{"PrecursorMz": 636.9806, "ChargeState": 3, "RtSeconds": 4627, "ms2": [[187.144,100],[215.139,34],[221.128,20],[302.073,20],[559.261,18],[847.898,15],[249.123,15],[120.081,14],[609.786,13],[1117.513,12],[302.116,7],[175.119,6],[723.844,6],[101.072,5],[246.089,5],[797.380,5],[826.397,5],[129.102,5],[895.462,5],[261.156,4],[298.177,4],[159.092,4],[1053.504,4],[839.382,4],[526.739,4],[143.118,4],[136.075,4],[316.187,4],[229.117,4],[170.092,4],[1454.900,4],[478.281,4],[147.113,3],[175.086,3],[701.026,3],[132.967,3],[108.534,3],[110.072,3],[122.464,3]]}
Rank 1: TITFLDTPGHAAFTNM(ox)R (prob. 90%)
Modified residues: oxidation on M16; Formula: C84H129N23O26S; Precursor error: -0.0 ppm; Backbone bonds with an ion: 7 of 16; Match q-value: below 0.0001; Source protein: Translation initiation factor IF-2 (infB, A0A3S6QUA8); Position in protein: 342-358; Order not fixed by the main ion series: T1-I2, L5-D6, P8-H10, A11-M16
Assignments: 187.14 -> a2; 215.14 -> b2; 221.13 -> int(TF-CO); 559.26 -> y10^2; 847.90 -> y15^2; 249.12 -> int(TF); 120.08 -> immonium F; 609.79 -> y11^2; 1117.51 -> y10; 175.12 -> y1; 723.84 -> y13^2; 797.38 -> y14^2; 826.40 -> y7; 298.18 -> b3-H2O; 839.38 -> y15-NH3^2; 316.19 -> b3; 229.12 -> int(LD); 110.07 -> immonium H

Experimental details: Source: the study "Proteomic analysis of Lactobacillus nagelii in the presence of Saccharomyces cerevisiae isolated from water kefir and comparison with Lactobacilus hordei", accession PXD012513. Conditions of this sample: organism: Liquorilactobacillus hordei; strain: TMW 1.1822; material: whole culture cells; treatment: none (single culture); time: 10 hour; medium: water kefir medium. Protease used: trypsin. Fragment spectra were generated by HCD and measured on Q Exactive HF.